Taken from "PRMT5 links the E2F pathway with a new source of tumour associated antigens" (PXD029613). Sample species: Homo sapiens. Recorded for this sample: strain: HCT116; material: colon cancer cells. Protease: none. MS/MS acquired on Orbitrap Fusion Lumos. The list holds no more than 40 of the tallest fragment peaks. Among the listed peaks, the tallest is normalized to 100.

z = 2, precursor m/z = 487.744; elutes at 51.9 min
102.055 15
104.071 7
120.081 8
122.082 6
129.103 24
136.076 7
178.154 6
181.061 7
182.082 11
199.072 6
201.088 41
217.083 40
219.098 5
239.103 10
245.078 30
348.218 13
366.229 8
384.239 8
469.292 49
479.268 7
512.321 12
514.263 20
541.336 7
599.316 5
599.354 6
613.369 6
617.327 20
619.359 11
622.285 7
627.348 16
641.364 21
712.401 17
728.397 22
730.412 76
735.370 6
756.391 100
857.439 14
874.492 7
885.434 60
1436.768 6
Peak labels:
y_2+	219.098
y_5+	617.327
y_6+	730.412
b_2+	245.078
b_4+	514.263
b_5+	627.348
b_6+	756.391
b_7+	885.434
y_2-H2O+	201.088
y_5-H2O+	599.316
y_6-H2O+	712.401
a_2+	217.083
a_5+	599.354
a_6+	728.397
a_7+	857.439
internal-ELRL	512.321
Imm-E	102.055
ID: DELRLEEA [confident, 99%]
PTMs: none
Theoretical neutral mass: 973.4716 Da
Backbone bonds with an ion: 6 of 7
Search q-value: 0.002
From protein: Transcriptional repressor p66-beta (GATAD2B, Q8WXI9)
Residues: 171-178
Taxon: Homo sapiens
Measured neutral mass: 973.473 Da